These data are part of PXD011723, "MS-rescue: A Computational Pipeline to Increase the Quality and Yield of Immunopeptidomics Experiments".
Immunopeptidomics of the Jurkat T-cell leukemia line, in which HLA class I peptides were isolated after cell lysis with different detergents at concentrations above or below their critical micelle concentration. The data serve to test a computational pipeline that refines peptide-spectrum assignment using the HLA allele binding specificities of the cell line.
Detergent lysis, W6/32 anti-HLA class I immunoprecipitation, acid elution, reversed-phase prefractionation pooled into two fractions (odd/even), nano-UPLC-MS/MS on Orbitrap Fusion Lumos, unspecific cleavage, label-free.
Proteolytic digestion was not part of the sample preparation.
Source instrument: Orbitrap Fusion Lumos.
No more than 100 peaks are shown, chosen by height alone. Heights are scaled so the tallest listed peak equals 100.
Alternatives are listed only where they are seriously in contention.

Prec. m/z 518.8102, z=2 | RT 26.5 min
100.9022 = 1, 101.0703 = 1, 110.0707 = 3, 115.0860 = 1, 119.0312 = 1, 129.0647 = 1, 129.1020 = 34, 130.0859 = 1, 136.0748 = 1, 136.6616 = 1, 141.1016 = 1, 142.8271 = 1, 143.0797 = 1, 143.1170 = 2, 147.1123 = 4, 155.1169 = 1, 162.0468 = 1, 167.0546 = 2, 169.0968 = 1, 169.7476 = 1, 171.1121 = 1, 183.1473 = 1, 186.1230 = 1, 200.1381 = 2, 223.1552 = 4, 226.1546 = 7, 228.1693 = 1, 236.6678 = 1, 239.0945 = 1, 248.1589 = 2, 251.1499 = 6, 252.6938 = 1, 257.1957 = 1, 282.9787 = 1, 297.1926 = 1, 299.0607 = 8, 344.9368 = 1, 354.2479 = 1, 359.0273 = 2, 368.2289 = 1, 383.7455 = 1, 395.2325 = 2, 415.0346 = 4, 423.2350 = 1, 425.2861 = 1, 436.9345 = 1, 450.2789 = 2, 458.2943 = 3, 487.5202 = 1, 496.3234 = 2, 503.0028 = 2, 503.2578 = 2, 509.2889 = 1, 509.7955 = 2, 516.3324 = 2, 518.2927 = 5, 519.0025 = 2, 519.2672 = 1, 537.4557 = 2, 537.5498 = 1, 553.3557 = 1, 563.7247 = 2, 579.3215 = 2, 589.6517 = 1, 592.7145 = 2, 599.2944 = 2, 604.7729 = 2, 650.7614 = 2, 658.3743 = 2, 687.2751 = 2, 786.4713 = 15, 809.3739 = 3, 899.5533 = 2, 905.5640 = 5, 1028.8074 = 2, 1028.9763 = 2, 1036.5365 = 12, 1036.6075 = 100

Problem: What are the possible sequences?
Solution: HLKAEPLTK (99%)

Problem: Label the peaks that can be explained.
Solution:
- y1, 147.11
- y2, 248.16
- y4, 458.29
- y6, 658.37
- y7, 786.47
- y8, 899.55
- b2, 251.15
- b4, 450.28
- b5, 579.32
- b7^2, 395.23
- y1-18, 129.10
- y1-17, 130.09
- a2, 223.16
- prec, 1036.61
- H immonium, 110.07

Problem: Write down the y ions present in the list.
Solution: y1, y2, y4, y6, y7 and y8.

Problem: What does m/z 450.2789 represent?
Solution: mz=450.2789; ion=b4; description=the first 4 residues (HLKA), charge 1+